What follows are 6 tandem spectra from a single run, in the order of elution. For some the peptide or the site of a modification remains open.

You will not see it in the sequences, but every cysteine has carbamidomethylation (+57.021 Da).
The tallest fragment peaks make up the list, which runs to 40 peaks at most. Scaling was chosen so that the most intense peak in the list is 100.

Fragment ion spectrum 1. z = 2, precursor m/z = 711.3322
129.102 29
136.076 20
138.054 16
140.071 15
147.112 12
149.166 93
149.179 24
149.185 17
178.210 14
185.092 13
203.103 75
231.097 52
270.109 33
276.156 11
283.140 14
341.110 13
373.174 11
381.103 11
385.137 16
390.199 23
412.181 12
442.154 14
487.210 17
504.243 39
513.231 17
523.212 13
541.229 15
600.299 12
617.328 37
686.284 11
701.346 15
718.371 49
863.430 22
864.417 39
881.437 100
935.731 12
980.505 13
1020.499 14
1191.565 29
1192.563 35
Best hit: TEGD(-18.01)GVYTLNNEK
P(correct): 85%
Calculated monoisotopic mass: 1420.6470 Da; Explained intensity: 77%; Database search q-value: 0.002; Residues whose order the peaks leave open: T1-E2, G3-D4
Annotation:
mz,ion
147.112,y1
276.156,y2
390.199,y3
504.243,y4
617.328,y5
718.371,y6
881.437,y7
980.505,y8
1191.565,y11
231.097,b2
385.137,b4
442.154,b5
541.229,b6
129.102,y1-H2O
373.174,y3-NH3
487.210,y4-NH3
600.299,y5-NH3
701.346,y6-NH3
863.430,y7-H2O
864.417,y7-NH3
1020.499,y9-NH3
270.109,b3-H2O
523.212,b6-H2O
686.284,b7-H2O
203.103,a2
513.231,a6
341.110,int(EGD(-18.01)G)
136.076,imm(Y)
1192.563,y11 13C

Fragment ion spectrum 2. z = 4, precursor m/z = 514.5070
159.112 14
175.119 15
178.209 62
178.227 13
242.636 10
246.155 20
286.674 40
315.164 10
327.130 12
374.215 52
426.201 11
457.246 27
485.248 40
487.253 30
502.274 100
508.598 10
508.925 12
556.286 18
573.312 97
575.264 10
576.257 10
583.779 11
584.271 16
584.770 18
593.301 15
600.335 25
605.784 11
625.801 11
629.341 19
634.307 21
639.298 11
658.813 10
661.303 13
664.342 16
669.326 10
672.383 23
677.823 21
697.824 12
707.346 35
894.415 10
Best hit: TAKDALTSVQESQVAQQAR, carrying an aluminium ion in place of three protons (+23.958 Da) at an undetermined site
P(correct): 90%
Annotation:
mz,ion
175.119,y1
246.155,y2
374.215,y3
502.274,y4
573.312,y5
672.383,y6
634.307,y11++
677.823,y12++
487.253,b5
600.335,b6
584.770,b11++
485.248,y4-NH3
556.286,y5-NH3
576.257,b11-NH3++

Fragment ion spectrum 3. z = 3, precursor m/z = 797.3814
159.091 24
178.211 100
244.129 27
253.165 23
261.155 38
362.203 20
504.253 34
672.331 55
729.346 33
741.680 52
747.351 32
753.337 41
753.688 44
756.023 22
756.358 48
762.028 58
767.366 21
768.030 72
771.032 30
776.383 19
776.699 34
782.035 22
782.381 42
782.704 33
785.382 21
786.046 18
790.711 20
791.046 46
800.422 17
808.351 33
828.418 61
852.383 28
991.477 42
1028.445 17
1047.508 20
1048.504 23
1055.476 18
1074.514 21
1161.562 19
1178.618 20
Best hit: unassigned

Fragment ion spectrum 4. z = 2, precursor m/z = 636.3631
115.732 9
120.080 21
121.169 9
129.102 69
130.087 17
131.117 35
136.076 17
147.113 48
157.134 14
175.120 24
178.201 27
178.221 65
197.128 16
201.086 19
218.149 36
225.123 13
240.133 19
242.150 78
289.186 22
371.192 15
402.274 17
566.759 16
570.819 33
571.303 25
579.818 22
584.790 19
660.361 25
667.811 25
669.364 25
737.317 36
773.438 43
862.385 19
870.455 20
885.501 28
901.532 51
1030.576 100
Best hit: LQEKIEEIAAK
P(correct): 99%
Calculated monoisotopic mass: 1270.7133 Da; Explained intensity: 59%; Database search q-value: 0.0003; Residues whose order the peaks leave open: none
Annotation:
mz,ion
147.113,y1
218.149,y2
289.186,y3
402.274,y4
660.361,y6
773.438,y7
901.532,y8
1030.576,y9
579.818,y10++
242.150,b2
371.192,b3
870.455,b7
129.102,y1-H2O
130.087,y1-NH3
570.819,y10-H2O++
571.303,y10-NH3++
225.123,b2-NH3

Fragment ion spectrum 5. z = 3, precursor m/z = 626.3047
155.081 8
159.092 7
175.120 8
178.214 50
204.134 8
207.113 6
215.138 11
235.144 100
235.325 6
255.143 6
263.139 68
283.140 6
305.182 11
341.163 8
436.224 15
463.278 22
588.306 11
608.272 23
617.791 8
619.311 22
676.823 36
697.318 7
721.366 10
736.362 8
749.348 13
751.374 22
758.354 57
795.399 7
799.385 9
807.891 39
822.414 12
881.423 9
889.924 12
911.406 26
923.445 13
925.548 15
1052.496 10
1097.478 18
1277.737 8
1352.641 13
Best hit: VYVYN(+0.98)GKETTLGDMTGK
P(correct): 99%
Calculated monoisotopic mass: 1875.8924 Da; Explained intensity: 64%; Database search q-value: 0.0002; Residues whose order the peaks leave open: V1-Y2, G12-D13, G16-K17
Annotation:
mz,ion
204.134,y2
305.182,y3
436.224,y4
608.272,y6
721.366,y7
822.414,y8
923.445,y9
1052.496,y10
619.311,y12++
1352.641,y13
676.823,y13++
758.354,y14++
807.891,y15++
263.139,b2
697.318,b6
749.348,y14-H2O++
799.385,y15-NH3++
235.144,a2
215.138,int(TL)

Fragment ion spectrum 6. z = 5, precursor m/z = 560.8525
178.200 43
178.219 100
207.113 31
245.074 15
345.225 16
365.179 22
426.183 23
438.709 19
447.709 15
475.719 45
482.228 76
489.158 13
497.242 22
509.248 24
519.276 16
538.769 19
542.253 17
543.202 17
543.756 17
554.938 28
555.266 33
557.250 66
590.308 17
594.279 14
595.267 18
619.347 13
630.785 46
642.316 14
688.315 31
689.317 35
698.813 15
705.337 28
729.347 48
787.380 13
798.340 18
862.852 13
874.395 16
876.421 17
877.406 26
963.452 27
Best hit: N(+0.98)RPANHCVYFYGDEISFSCHGIR
P(correct): 60%
Alternative assignments: NRPAN(+0.98)HCVYFYGDEISFSCHGIR, 35%
These differ only in where the modification sits.
Annotation (top candidate):
mz,ion
345.225,y3
642.316,y5
729.347,y6
365.179,y6++
876.421,y7
438.709,y7++
963.452,y8
482.228,y8++
538.769,y9++
689.317,y12++
426.183,b7++
475.719,b8++
557.250,b9++
630.785,b10++
798.340,b13++
862.852,b14++
594.279,y10-H2O++

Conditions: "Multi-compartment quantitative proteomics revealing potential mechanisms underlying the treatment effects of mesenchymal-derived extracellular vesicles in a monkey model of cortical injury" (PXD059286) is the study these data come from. The sample derives from Macaca mulatta. Sample details: material: depleted plasma; health: cortical injury of primary motor cortex; time: 14 days after injury (before second infusion). The digestion used trypsin. The measurements used Orbitrap Fusion Lumos as the mass spectrometer and HCD for fragmentation.